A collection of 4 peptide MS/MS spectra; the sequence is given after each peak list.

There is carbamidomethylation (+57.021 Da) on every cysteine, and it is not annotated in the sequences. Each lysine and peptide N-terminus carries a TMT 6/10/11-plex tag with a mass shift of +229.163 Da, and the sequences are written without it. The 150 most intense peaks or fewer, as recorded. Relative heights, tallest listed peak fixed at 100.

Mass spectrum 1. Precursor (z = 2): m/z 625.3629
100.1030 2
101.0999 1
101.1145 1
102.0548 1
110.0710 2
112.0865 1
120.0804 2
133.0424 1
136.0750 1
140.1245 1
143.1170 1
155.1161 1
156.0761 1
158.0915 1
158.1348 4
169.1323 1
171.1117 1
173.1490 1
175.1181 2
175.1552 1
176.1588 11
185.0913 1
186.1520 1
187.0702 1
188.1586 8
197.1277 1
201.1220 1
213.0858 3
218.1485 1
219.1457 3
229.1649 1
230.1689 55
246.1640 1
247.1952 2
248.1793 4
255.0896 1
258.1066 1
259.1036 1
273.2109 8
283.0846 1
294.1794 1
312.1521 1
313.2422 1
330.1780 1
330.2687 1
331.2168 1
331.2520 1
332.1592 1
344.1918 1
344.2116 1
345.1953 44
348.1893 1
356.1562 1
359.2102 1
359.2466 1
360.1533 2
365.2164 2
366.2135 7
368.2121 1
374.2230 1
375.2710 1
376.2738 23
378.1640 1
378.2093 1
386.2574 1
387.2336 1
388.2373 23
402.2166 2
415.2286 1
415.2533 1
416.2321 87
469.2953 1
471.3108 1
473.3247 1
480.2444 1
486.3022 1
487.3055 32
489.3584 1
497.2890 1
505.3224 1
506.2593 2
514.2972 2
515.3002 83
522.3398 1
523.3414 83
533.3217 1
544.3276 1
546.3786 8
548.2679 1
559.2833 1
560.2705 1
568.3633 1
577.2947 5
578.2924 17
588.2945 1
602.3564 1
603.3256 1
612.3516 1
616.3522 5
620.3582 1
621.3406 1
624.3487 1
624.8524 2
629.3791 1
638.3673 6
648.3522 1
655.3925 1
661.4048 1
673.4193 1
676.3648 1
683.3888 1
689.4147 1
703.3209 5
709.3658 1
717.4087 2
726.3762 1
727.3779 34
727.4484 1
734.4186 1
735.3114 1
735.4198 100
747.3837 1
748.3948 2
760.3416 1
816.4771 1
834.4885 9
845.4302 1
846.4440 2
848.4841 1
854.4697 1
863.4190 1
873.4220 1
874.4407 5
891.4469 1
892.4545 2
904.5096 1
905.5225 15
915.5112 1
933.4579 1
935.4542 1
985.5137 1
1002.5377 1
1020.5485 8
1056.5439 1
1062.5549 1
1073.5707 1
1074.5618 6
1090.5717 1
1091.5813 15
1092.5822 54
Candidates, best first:
1. DAVPDFK [confident, 99%]
Chemical formula: C52[13C]8H94N10[15N]2O16
Calculated monoisotopic mass: 1248.7120 Da
Protein match: phosphoenolpyruvate carboxykinase (GTP) (NEMVEDRAFT_v1g103590, A7S418)
Protein positions: 94-100
Species: Nematostella vectensis
Order not fixed by the main ion series: none
Peak annotations:
mz,ion
376.27,y1
523.34,y2
638.37,y3
735.42,y4
368.21,y4^2+
834.49,y5
905.52,y6
345.20,b1
416.23,b2
515.30,b3
612.35,b4
727.38,b5
874.44,b6
359.25,y1-17
620.36,y3-18
621.34,y3-17
717.41,y4-18
359.21,y4-18^2+
816.48,y5-18
497.29,b3-18
709.37,b5-18
388.24,a2
487.31,a3
616.35,prec-18^2+
143.12,AV-28 internal
169.13,VP-28 internal
171.11,AV internal
185.09,PD-28 internal
197.13,VP internal
213.09,PD internal
312.15,VPD internal
360.15,PDF internal
120.08,imm. F
230.17,cleaved tag

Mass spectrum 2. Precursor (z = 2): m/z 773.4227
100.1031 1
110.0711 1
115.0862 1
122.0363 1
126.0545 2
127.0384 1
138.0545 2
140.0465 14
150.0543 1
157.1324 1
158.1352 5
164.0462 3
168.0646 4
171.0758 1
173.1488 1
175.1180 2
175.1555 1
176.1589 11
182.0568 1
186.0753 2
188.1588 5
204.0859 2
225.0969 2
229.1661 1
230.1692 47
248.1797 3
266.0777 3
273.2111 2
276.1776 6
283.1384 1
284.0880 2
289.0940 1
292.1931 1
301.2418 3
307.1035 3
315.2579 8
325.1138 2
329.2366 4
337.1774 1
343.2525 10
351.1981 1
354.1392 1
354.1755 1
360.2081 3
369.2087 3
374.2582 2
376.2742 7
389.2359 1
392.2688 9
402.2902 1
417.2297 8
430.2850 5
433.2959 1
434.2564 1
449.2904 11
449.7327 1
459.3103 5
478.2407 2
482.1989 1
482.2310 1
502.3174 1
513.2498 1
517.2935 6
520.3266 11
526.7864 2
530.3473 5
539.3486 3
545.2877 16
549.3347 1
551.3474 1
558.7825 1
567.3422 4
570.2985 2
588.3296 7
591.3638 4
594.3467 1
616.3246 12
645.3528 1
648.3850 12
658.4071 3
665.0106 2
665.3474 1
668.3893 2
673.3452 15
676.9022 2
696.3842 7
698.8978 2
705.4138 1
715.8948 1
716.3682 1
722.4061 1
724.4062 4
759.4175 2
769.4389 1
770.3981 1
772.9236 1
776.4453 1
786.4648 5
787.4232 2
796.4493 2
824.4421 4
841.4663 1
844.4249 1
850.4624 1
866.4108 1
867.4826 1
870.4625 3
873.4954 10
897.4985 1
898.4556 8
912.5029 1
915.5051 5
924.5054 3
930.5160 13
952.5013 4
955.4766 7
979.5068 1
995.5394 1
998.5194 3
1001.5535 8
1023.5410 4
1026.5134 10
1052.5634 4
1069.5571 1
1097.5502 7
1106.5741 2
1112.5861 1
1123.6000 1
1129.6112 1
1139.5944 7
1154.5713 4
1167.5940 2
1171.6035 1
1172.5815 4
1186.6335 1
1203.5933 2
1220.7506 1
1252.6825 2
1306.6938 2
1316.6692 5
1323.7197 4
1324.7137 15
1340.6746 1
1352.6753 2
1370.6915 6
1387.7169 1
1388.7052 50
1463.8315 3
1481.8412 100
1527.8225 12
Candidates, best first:
1. ISHEQQAM(+15.99)K [probable, 90%]
Chemical formula: C60[13C]8H114N16[15N]2O20S
Calculated monoisotopic mass: 1544.8387 Da
Protein match: AAA+ ATPase domain-containing protein (NEMVEDRAFT_v1g244951, A7SFP4)
Protein positions: 50-58
Species: Nematostella vectensis
Order not fixed by the main ion series: none
Peak annotations:
mz,ion
376.27,y1
594.35,y3
722.41,y4
850.46,y5
979.51,y6
558.78,y7^2+
1203.59,y8
343.25,b1
430.29,b2
567.34,b3
696.38,b4
824.44,b5
952.50,b6
1023.54,b7
459.31,y2-64
530.35,y3-64
658.41,y4-64
786.46,y5-64
915.51,y6-64
1052.56,y7-64
526.79,y7-64^2+
1139.59,y8-64
549.33,b3-18
1106.57,b8-64
315.26,a1
402.29,a2
539.35,a3
668.39,a4
796.45,a5
924.51,a6
995.54,a7
110.07,imm. H
230.17,cleaved tag

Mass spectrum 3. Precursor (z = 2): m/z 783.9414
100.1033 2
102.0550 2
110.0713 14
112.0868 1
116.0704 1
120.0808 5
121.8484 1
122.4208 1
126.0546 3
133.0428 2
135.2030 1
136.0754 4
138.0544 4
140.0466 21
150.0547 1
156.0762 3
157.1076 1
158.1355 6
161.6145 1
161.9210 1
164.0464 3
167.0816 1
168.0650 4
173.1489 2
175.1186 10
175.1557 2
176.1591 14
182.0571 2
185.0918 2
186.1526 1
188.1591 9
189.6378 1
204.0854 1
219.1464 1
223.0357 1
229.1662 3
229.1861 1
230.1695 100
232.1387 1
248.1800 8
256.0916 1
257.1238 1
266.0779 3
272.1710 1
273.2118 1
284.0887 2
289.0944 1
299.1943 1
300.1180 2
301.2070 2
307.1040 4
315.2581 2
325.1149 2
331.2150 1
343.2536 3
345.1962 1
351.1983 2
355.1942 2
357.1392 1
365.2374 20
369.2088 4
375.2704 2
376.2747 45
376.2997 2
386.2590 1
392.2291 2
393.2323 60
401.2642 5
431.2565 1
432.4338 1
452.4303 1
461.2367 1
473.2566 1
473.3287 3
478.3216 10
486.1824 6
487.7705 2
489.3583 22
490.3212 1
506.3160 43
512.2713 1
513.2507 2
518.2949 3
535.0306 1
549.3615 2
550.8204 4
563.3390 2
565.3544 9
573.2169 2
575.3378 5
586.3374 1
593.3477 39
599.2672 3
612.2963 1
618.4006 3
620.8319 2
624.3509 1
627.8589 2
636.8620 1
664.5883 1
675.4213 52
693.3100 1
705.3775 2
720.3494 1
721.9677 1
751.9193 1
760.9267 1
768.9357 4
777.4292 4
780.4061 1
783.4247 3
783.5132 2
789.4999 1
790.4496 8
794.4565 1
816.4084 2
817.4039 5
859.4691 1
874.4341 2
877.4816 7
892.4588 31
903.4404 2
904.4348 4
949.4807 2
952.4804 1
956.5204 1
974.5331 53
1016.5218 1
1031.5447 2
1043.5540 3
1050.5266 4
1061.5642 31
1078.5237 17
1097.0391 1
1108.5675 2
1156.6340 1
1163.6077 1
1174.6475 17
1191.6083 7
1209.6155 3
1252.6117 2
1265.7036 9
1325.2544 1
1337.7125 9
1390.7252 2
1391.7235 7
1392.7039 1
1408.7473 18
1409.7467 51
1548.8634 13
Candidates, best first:
1. YLSPSDGEIK [confident, 99%]
Chemical formula: C65[13C]8H117N13[15N]2O22
Calculated monoisotopic mass: 1565.8707 Da
Order not fixed by the main ion series: none
Peak annotations:
mz,ion
376.27,y1
489.36,y2
618.40,y3
675.42,y4
790.45,y5
877.48,y6
974.53,y7
487.77,y7^2+
1061.56,y8
1174.65,y9
393.23,b1
506.32,b2
593.35,b3
777.43,b5
892.46,b6
949.48,b7
1078.52,b8
1191.61,b9
859.47,y6-18
956.52,y7-18
1043.55,y8-18
1156.63,y9-18
575.34,b3-18
365.24,a1
478.32,a2
565.35,a3
1050.53,a8
1163.61,a9
167.08,SP-18 internal
185.09,SP internal
300.12,PSD internal
357.14,PSDG internal
486.18,PSDGE internal
599.27,PSDGEI internal
102.06,imm. E
136.08,imm. Y
230.17,cleaved tag

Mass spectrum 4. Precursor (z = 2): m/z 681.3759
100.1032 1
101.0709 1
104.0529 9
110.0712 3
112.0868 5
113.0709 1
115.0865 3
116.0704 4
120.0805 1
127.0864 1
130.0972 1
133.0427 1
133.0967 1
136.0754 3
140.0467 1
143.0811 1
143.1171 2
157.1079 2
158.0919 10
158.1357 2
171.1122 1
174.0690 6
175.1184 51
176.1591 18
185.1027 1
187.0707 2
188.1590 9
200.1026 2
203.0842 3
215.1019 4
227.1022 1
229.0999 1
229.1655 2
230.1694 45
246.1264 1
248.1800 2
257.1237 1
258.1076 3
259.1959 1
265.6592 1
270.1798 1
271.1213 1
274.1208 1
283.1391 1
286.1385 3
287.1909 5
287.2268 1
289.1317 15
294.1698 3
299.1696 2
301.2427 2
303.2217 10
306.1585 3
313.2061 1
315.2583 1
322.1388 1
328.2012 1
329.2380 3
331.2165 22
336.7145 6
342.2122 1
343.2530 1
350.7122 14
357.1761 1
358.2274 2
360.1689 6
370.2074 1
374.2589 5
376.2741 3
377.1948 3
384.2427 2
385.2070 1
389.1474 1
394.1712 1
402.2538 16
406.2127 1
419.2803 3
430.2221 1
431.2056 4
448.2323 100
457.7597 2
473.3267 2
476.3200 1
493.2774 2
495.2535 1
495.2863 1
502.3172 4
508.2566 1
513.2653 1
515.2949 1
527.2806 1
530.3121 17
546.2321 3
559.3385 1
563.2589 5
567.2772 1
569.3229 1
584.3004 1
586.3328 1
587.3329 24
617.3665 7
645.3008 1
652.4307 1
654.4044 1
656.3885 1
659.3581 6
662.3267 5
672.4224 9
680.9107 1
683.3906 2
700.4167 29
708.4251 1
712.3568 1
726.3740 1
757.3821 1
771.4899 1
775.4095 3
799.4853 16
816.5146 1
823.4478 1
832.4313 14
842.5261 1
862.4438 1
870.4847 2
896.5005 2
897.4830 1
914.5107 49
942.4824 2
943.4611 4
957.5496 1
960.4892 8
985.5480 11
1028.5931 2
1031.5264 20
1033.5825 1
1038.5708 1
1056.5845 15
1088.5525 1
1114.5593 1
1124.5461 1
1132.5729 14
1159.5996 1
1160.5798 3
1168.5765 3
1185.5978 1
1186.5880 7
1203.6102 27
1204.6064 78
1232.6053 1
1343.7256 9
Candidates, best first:
1. TAQGIVDAAMR [confident, 99%]
Chemical formula: C54[13C]4H101N16[15N]O18S
Calculated monoisotopic mass: 1360.7336 Da
Protein match: protein disulfide-isomerase (NEMVEDRAFT_v1g117546, A7SGL1)
Protein positions: 106-116
Species: Nematostella vectensis
Order not fixed by the main ion series: none
Peak annotations:
mz,ion
175.12,y1
306.16,y2
377.19,y3
448.23,y4
563.26,y5
662.33,y6
775.41,y7
832.43,y8
960.49,y9
1031.53,y10
331.22,b1
402.25,b2
530.31,b3
587.33,b4
700.42,b5
799.49,b6
914.51,b7
985.55,b8
1056.58,b9
157.11,y1-18
158.09,y1-17
289.13,y2-17
360.17,y3-17
430.22,y4-18
431.21,y4-17
546.23,y5-17
645.30,y6-17
942.48,y9-18
943.46,y9-17
384.24,b2-18
569.32,b4-18
683.39,b5-17
896.50,b7-18
897.48,b7-17
1038.57,b9-18
303.22,a1
374.26,a2
502.32,a3
559.34,a4
672.42,a5
771.49,a6
957.55,a8
1028.59,a9
115.09,AA-28 internal
143.08,AA internal
143.12,GI-28 internal
171.11,GI internal
187.07,DA internal
200.10,AQ internal
203.08,AM internal
215.10,VD internal
257.12,AQG internal
258.11,DAA internal
270.18,GIV internal
274.12,AAM internal
286.14,VDA internal
299.17,QGI internal
357.18,VDAA internal
370.21,AQGI internal
385.21,GIVD internal
389.15,DAAM internal
101.07,imm. Q
104.05,imm. M
112.09,imm. R-17
230.17,cleaved tag

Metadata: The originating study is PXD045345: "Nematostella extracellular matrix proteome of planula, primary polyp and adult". Biological source: Nematostella vectensis. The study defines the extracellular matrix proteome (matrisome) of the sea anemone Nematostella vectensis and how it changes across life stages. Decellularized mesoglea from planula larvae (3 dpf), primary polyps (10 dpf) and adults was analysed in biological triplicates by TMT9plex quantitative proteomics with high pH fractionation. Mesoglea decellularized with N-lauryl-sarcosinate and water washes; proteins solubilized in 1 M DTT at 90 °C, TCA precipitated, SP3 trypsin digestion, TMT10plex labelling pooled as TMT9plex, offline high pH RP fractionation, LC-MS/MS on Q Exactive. The proteins were cleaved with trypsin. Mass spectrometer used: Q Exactive.